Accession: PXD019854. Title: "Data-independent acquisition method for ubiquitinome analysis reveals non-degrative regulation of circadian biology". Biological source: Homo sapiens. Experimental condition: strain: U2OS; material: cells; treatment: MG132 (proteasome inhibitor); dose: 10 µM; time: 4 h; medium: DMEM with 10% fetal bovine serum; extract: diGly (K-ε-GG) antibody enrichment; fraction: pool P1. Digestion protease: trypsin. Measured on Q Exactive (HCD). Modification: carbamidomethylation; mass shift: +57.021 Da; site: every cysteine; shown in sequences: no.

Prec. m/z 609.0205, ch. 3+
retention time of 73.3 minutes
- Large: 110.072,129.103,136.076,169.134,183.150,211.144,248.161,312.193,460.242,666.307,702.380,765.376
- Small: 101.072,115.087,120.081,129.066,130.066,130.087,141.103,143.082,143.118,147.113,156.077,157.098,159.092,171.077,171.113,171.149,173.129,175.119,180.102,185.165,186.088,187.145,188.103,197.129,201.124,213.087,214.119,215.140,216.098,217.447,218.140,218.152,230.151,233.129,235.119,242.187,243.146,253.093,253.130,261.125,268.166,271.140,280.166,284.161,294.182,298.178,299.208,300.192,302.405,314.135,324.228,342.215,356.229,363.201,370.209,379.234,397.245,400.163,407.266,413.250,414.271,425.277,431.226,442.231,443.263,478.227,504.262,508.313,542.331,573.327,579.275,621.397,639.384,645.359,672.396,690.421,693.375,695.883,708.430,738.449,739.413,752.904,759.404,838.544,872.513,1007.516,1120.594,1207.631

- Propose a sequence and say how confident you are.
  GVGIK[GG]STPVTVVLPDTK, 99%

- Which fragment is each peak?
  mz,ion
129.103,a2+
130.087,y1-NH3+
147.113,y1+
157.098,b2+
214.119,b3+
230.151,y2-H2O+
248.161,y2+
280.166,internal-TPV-H2O
298.178,internal-TPV
300.192,internal-VTV
314.135,internal-PDT
370.209,b7-H2O++
397.245,internal-PVTV
413.250,internal-GIK[GG]
431.226,internal-K[GG]ST
442.231,y4-H2O+
443.263,internal-IK[GG]S
460.242,y4+
573.327,y5+
672.396,y6+
739.413,b7-H2O+
872.513,y8+

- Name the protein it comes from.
  116 kDa U5 small nuclear ribonucleoprotein component (EFTUD2, Q15029), residues 178 to 194.

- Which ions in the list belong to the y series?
  y1, y2, y4, y5, y6 and y8.

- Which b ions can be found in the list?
  b2 and b3.